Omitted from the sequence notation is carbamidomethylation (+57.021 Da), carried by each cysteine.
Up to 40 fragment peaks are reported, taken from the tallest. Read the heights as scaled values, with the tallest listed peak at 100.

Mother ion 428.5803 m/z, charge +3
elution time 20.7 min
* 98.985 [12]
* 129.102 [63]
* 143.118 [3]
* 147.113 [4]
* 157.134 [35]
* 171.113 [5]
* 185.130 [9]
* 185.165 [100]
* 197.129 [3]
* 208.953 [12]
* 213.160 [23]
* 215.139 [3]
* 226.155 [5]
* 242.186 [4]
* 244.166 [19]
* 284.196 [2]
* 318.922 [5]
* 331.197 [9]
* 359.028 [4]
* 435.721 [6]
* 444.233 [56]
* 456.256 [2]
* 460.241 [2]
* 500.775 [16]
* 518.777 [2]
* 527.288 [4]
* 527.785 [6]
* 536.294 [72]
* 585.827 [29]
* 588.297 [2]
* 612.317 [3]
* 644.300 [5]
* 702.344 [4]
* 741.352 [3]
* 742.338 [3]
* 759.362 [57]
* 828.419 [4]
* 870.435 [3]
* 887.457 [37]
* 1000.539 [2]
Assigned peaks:
* 185.165 = a2
* 536.294 = y10++
* 129.102 = y1-H2O
* 759.362 = y7
* 444.233 = y8++
* 887.457 = y8
* 157.134 = internal AI-CO
* 585.827 = y11++
* 213.160 = b2
* 244.166 = y2
* 500.775 = y9++
* 331.197 = y3
* 185.130 = internal AI
* 435.721 = y8-NH3++
* 527.785 = y10-NH3++
* 226.155 = y2-H2O
* 171.113 = internal VA
* 242.186 = internal IK
* 147.113 = y1
* 527.288 = y10-H2O++
* 702.344 = y6
* 143.118 = internal VA-CO
* 741.352 = y7-H2O
* 870.435 = y8-NH3
* 742.338 = y7-NH3
* 1000.539 = y9
* 588.297 = y5
* 460.241 = y4
* 284.196 = b3
Suggested sequence: LVAIKGNQESPK
Est. probability: 99%
Runners-up: none
Chemical formula: C56H98N16O18
Theoretical neutral mass: 1282.7245 Da
Explained intensity: 91%
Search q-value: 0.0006
Protein: Fibronectin (FN1, P02751)
Position in protein: 1066-1077
Species: Homo sapiens
Precursor neutral mass: 1282.719 Da
Peptide ends: one end was not made by the enzyme
Residues the ladder does not order: none

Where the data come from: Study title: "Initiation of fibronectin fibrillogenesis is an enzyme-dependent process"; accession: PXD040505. The sample was taken from Homo sapiens. Proteins were cut into peptides with trypsin. The fragments were produced by HCD.